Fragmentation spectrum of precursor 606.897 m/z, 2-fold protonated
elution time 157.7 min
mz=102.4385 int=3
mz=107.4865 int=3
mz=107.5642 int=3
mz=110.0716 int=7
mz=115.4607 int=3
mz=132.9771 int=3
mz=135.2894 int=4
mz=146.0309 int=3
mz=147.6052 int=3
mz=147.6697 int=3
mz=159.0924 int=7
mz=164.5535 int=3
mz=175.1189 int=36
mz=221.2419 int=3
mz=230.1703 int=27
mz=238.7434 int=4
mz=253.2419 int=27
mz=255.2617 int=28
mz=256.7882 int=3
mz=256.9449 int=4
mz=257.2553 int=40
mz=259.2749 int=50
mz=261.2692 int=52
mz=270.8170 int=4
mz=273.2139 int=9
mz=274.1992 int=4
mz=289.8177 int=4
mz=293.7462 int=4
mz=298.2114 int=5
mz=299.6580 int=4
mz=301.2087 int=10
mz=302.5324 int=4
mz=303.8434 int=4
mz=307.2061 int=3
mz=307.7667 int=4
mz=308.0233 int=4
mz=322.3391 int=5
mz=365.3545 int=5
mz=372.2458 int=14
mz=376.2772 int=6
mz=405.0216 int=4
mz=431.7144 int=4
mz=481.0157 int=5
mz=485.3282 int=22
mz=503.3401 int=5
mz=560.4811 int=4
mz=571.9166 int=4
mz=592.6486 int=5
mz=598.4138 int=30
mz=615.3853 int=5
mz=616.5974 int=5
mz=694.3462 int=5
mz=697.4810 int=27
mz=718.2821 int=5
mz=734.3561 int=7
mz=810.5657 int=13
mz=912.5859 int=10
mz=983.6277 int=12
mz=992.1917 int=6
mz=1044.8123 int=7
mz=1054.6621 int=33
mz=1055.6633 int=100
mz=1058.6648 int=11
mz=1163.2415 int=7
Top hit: [+229.1629]-AALIVLIDR
Estimated confidence: 99%
Calculated monoisotopic mass: 1211.7804 Da
Intensity explained: 28%
Cleavages seen: 7 of 8
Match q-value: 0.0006
Order taken from the database: I7-D8
Marked peaks: y1 at 175.1189 | intact tag at 230.1703 | a1 at 273.2139 | internal-ALI at 298.2114 | b1 at 301.2087 | b2 at 372.2458 | b3 at 485.3282 | b4 at 598.4138 | y5 at 615.3853 | b5 at 697.4810 | b6 at 810.5657 | y8 at 912.5859

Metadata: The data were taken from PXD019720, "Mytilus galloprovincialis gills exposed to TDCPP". The sample originates from Mytilus galloprovincialis. Sample conditions: run type: fraction series; material: gills; mixed conditions: control, solvent control (acetone) and TDCPP 10 µg/L at 7 and 28 days; extract: high pH reversed-phase peptide fraction; fraction: fraction 7. Proteolysis: trypsin. Spectra were acquired on LTQ Orbitrap Elite.